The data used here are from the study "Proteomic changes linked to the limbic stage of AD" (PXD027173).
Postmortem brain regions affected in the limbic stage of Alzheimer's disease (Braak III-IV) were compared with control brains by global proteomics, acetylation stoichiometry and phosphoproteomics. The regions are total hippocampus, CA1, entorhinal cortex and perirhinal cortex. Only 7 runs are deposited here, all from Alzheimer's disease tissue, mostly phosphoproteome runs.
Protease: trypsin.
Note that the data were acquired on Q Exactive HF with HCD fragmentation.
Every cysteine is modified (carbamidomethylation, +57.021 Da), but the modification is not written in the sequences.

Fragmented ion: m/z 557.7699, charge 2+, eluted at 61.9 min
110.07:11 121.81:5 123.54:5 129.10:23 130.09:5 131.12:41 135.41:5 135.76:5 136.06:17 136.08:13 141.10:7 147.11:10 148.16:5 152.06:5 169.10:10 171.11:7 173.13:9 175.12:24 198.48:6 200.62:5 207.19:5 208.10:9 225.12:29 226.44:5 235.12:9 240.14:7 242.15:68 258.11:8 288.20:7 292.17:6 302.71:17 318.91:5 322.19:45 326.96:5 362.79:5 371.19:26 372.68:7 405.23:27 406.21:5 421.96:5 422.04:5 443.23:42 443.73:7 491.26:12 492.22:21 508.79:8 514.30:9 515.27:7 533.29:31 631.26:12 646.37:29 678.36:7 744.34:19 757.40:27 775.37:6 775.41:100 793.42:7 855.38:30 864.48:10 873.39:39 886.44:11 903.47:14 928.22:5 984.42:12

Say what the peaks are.
- 775.41: y6-H3PO4
- 242.15: b2
- 322.19: y2
- 873.39: y6
- 533.29: y4-H3PO4
- 855.38: y6-H2O
- 225.12: b2-NH3
- 646.37: y5-H3PO4
- 405.23: y3-H3PO4
- 371.19: b3
- 175.12: y1
- 492.22: y7-H2O++
- 744.34: y5
- 903.47: y7-H3PO4
- 631.26: y4
- 984.42: y7-NH3
- 258.11: int. QE
- 508.79: prec-H3PO4++
- 372.68: y5++

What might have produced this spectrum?
1. IQEIQT(+79.97)FR: 0.99

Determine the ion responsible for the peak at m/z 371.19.
That's b3 at m/z 371.19, in other words the first 3 residues (IQE), charge 1+.